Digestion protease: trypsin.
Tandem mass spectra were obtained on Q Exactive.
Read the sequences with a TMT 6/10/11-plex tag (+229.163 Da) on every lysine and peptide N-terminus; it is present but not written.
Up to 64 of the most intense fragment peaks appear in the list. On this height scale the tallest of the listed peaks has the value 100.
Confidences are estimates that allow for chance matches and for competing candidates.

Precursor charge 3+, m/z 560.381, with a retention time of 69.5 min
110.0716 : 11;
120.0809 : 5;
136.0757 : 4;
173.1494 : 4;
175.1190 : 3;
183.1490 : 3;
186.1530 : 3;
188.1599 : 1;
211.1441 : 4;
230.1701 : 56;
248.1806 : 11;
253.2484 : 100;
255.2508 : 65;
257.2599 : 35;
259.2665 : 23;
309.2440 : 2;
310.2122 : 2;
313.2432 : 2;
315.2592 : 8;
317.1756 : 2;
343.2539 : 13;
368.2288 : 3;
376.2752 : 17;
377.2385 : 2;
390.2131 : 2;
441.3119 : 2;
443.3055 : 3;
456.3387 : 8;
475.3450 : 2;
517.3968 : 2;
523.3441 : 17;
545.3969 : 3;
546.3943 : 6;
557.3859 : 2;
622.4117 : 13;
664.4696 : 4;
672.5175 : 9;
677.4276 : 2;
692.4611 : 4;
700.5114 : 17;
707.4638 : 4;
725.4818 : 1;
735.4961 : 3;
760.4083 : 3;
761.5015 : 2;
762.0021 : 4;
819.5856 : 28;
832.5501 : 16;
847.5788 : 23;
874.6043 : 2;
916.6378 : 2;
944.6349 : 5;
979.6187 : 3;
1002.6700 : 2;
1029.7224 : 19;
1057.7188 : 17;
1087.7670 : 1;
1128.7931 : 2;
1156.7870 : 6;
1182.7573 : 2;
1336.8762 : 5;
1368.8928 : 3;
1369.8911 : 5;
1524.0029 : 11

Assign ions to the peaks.
120.0809 immonium F, 230.1701 cleaved tag, 310.2122 internal PLV, 315.2592 a1, 343.2539 b1, 376.2752 y1, 523.3441 y2, 622.4117 y3, 672.5175 a2, 700.5114 b2, 735.4961 y4, 819.5856 a3, 832.5501 y5, 847.5788 b3, 916.6378 a4, 944.6349 b4, 979.6187 y6, 1029.7224 a5, 1057.7188 b5, 1128.7931 a6, 1156.7870 b6, 1336.8762 y7

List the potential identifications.
1. IKFPLVFK 0.99